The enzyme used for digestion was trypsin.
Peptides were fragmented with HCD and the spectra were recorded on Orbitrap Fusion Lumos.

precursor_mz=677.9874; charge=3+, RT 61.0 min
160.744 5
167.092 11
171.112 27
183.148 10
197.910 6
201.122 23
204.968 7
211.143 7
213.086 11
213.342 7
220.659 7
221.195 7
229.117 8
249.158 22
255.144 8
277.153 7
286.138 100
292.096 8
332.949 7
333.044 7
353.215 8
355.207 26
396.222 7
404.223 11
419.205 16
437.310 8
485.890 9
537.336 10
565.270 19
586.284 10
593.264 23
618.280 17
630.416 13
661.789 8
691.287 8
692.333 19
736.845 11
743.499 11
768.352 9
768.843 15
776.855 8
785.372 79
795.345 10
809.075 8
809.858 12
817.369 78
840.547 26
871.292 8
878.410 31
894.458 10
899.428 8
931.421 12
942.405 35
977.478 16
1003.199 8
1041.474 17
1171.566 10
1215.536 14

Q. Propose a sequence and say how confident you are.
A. {"GIDIPDVSH(+57.02)VFNFDM(+15.99)PR": 0.90}

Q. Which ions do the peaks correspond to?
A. 286.138 = b3+, 785.372 = y13-CH4SO++, 817.369 = y13++, 942.405 = y7+, 878.410 = y7-CH4SO+, 171.112 = b2+, 355.207 = y3-CH4SO+, 593.264 = int. PDVSH(+57.02), 692.333 = int. PDVSH(+57.02)V, 1041.474 = y8+, 618.280 = y9++, 977.478 = y8-CH4SO+, 419.205 = y3+, 768.843 = y12++, 931.421 = y15++, 736.845 = y12-CH4SO++, 586.284 = y9-CH4SO++, 795.345 = y6+, 255.144 = y2-NH3+, 661.789 = y10++, 899.428 = y15-CH4SO++

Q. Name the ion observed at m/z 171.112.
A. What appears at m/z 171.112 is b2+, namely the first 2 residues (GI), charge 1+.

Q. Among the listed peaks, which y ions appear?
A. y3, y6, y7, y8, y9, y10, y12, y13 and y15.

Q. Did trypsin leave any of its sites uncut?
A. No site was missed.

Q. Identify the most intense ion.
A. The ion at m/z 286.138 is b3+, corresponding to the first 3 residues (GID), charge 1+.